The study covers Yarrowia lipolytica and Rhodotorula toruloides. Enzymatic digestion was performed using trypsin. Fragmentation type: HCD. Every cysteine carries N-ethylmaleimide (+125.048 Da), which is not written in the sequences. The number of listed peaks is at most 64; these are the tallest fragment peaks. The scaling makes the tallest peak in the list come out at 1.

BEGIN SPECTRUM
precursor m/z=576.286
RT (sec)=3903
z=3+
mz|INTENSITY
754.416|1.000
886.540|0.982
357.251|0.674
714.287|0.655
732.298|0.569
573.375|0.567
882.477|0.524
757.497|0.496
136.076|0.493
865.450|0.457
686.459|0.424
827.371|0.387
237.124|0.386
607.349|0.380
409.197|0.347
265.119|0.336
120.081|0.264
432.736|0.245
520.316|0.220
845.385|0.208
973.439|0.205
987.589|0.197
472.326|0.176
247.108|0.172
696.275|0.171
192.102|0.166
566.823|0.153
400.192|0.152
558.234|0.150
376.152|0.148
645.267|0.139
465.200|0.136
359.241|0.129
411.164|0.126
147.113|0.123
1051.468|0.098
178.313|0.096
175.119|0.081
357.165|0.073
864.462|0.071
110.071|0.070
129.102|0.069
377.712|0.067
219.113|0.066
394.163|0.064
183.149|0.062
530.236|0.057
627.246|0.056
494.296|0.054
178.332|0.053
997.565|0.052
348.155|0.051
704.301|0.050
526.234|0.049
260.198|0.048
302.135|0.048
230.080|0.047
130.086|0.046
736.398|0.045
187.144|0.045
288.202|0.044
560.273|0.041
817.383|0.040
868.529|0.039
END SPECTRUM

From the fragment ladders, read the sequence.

The precursor sits at m/z 576.286 with charge 3+, so the neutral mass is 1725.836 Da.

Start at 19.018 (water plus a proton) and follow the y series from the C-terminus:
y1 147.113: +128.095 = K
y2 260.198: +113.085 = L/I
y3 357.251: +97.053 = P
y4 520.316: +163.065 = Y
y5 607.349: +87.033 = S
y6 754.416: +147.067 = F
y7 882.477: +128.061 = Q
What remains between the final y ion and the whole peptide (MH+)? 844.37 = residues not identified by this step

b series | from N-terminus | start H+ (1.007):
b? 411.164: +410.157 = residues not identified by this step
b? 558.234: +147.070 = F
b? 645.267: +87.033 = S
b? 732.298: +87.031 = S
b? 845.385: +113.087 = L/I
b? 973.439: +128.054 = Q

Combined: [410.157 Da]FSSLQFSYPLK. These steps give only the mass of each gap. I and L are not distinguished.

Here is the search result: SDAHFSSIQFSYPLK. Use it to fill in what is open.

410.157 = SDAH (calculated 410.155)
The whole peptide comes to 1725.836 Da, against 1725.836 measured.

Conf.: 99%
Assignments: H immonium 110.071, F immonium 120.081, y1-H2O 129.102, y1-NH3 130.086, Y immonium 136.076, y1 147.113, y2 260.198, internal SYP 348.155, y3 357.251, y6^2 377.712, b4 411.164, y7-H2O^2 432.736, y4 520.316, internal QFSY 526.234, a5 530.236, b5 558.234, y5 607.349, b6 645.267, a7 704.301, b7-H2O 714.287, b7 732.298, y6 754.416, a8 817.383, b8-H2O 827.371, b8 845.385, y7-H2O 864.462, y7-NH3 865.450, y7 882.477, b9 973.439
Apparently also in the isolation window: YTEALTLALR, charge 2, m/z 575.83; its peaks: y1 175.119, b2 265.119, y2 288.202, y3 359.241, b3 394.163, b4 465.200, y4 472.326, y5 573.375, y6 686.459, y7 757.497, y8 886.540, y9 987.589